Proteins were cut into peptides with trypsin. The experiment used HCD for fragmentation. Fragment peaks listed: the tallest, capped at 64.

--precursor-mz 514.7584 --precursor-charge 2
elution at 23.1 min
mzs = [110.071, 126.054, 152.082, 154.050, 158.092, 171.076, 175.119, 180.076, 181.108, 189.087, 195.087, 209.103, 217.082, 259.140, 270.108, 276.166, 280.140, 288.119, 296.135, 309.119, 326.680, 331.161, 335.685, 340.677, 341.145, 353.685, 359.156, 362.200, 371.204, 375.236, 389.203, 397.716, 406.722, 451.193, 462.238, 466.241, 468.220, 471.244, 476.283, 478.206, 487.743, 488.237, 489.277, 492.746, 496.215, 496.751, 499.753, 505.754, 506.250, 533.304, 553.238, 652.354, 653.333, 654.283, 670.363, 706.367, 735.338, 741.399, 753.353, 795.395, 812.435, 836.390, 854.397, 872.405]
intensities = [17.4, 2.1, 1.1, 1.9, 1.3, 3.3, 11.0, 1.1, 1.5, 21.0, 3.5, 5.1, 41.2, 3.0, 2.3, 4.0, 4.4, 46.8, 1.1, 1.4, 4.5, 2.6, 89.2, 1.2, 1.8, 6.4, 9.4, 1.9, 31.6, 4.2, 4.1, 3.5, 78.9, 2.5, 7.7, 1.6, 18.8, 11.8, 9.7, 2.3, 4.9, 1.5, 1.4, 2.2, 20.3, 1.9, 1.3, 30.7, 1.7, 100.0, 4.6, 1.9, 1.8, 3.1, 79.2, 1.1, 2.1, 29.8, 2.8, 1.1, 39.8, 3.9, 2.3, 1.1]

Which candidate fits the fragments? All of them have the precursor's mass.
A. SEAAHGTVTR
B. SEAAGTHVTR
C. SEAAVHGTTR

Pick A, SEAAHGTVTR.

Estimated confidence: 99%
Ions assigned:
175.12 → y1 +R
276.17 → y2 +T
375.24 → y3 +V
476.28 → y4 +T
533.30 → y5 +G
670.36 → y6 +H
335.69 → y6++
741.40 → y7 +A
371.20 → y7++
812.44 → y8 +A
406.72 → y8++
471.24 → y9++ +E
217.08 → b2 +SE
288.12 → b3 +A
359.16 → b4 +A
496.22 → b5 +H
553.24 → b6 +G
654.28 → b7 +T
753.35 → b8 +V
854.40 → b9 +T
158.09 → y1-NH3
259.14 → y2-NH3
652.35 → y6-H2O
653.33 → y6-NH3
326.68 → y6-H2O++
362.20 → y7-H2O++
397.72 → y8-H2O++
462.24 → y9-H2O++
270.11 → b3-H2O
341.15 → b4-H2O
478.21 → b5-H2O
735.34 → b8-H2O
836.39 → b9-H2O
189.09 → a2
331.16 → a4
468.22 → a5
505.75 → prec-H2O++
506.25 → prec-NH3++
181.11 → internal AH-CO
195.09 → internal HG
209.10 → internal AH
280.14 → internal AAH
296.14 → internal HGT
110.07 → Imm-H